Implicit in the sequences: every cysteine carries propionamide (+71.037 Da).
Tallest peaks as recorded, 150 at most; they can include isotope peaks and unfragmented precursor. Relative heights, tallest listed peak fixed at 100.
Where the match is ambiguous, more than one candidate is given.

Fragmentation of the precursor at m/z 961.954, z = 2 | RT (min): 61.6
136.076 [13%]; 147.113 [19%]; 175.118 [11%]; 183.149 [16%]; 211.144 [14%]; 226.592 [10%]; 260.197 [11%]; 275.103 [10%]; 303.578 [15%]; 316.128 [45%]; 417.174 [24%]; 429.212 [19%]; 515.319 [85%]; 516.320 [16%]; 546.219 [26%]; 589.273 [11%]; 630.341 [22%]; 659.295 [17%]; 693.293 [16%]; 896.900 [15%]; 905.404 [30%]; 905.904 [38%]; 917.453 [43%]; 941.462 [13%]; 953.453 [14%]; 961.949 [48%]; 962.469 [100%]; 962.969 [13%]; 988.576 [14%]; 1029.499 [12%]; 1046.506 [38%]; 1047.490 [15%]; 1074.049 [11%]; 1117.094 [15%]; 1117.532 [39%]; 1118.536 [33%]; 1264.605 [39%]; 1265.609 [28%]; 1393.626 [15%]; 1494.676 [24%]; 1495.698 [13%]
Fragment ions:
147.113	y1
183.149	a2
211.144	b2
260.197	y2
316.128	int. PW[Dioxidation]
417.174	int. PW[Dioxidation]T
429.212	b3
515.319	y5
516.320	y5+i
546.219	int. PW[Dioxidation]TE
630.341	y6
659.295	b5
896.900	y16-NH3(2+)
905.404	y16(2+)
905.904	y16(2+)+i
917.453	y9
953.453	parent-NH3(2+)
961.949	parent(2+)
1046.506	y10
1117.532	y11
1118.536	y11+i
1264.605	y12
1265.609	y12+i
1393.626	y13
1494.676	y14
Ranked matches:
1) LPW[Dioxidation]TEFAESAEDGPTIK (90%)
Molecular formula: C86H127N19O31; Calculated mass: 1921.8945 Da; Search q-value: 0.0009; Source protein: Beta-ureidopropionase 1 (UPB1, A0A3Q1MFR9); Organism: Bos taurus; Residues whose order the peaks leave open: S9-E11, G13-T15

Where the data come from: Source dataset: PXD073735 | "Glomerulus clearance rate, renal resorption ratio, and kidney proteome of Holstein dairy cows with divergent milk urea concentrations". Biological source: Bos taurus. Digestion: trypsin. Data acquired on Q Exactive HF.